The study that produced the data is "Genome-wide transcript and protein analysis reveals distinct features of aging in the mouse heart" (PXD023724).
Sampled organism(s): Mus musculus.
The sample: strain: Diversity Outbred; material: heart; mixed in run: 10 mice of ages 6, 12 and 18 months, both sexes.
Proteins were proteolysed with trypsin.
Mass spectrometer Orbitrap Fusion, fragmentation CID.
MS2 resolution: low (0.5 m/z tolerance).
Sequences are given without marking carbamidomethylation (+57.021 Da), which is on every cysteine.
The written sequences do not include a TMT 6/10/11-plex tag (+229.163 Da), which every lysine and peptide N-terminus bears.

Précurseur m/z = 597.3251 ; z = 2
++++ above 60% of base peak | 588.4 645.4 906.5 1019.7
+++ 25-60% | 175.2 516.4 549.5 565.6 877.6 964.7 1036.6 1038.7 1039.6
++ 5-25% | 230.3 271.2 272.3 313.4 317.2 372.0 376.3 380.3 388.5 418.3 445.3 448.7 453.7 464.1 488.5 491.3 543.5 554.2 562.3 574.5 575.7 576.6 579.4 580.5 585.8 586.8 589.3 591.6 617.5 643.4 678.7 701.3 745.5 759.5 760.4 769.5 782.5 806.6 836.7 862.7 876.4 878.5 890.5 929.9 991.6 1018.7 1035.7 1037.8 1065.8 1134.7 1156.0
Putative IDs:
#1 SAQENFLR | almost certain
Explained intensity: 52%; Cleavages seen: 7 of 7; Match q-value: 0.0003; Source protein: Xin actin-binding repeat-containing protein 2 (Xirp2, Q4U4S6)
Annotation:
| m/z | ion |
|---|---|
| 175.2 | y1+ |
| 271.2 | y2-NH3+ |
| 317.2 | b1+ |
| 388.5 | b2+ |
| 418.3 | y3-NH3+ |
| 488.5 | a3+ |
| 516.4 | b3+ |
| 549.5 | y4+ |
| 588.4 | p-H2O++ |
| 645.4 | b4+ |
| 759.5 | b5+ |
| 760.4 | b5+ isotope |
| 806.6 | y6+ |
| 877.6 | y7+ |
| 878.5 | y7+ isotope |
| 906.5 | b6+ |
| 991.6 | a7+ |
| 1019.7 | b7+ |